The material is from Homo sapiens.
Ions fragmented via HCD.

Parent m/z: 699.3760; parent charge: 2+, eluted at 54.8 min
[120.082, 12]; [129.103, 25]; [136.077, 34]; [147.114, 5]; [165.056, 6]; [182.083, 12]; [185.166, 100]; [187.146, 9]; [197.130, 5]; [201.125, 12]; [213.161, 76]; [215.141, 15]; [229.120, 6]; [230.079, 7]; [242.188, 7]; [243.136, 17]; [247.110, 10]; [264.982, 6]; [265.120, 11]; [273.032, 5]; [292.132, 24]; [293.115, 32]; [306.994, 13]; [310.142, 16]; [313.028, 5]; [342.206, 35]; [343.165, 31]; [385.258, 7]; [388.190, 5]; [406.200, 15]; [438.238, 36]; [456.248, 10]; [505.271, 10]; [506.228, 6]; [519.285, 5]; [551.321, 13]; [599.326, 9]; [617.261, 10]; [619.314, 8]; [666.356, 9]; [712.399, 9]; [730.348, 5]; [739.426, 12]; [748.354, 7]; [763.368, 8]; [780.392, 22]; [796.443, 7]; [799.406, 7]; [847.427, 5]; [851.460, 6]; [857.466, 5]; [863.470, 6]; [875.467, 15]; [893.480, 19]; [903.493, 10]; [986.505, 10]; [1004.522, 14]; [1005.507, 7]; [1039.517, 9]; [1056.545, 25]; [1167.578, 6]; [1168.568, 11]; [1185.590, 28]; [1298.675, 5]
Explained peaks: a2 at 185.166, b2 at 213.161, y3 at 438.238, b3 at 342.206, imm(Y) at 136.077, y2-NH3 at 293.115, internal LND at 343.165, y9 at 1185.590, y8 at 1056.545, y2-H2O at 292.132, y6 at 780.392, y7 at 893.480, internal LE at 243.136, y2 at 310.142, internal LEY at 406.200, y7-H2O at 875.467, internal LE-CO at 215.141, y4 at 551.321, y1 at 182.083, internal DL-CO at 201.125, y9-NH3 at 1168.568, b4 at 505.271, internal LNDL at 456.248, y8-NH3 at 1039.517, y5 at 666.356, y6-NH3 at 763.368, internal ND at 230.079, internal LK at 242.188, internal DL at 229.120, internal YLND at 506.228, y9-H2O at 1167.578, y10 at 1298.675, b7 at 847.427, internal LEY-H2O at 388.190, internal LEYL at 519.285
Potential peptides:
1. VLEYLNDLKQY | 99%
PTMs: none
Elemental formula: C65H100N14O20
Monoisotopic mass: 1396.7238 Da
Error: +9.7 ppm
Cleavages seen: 10 of 10
Source protein: Multiple inositol polyphosphate phosphatase 1 (MINPP1, Q9UNW1)
Residues: 312-322
Species: Homo sapiens
Neutral mass: 1396.737 Da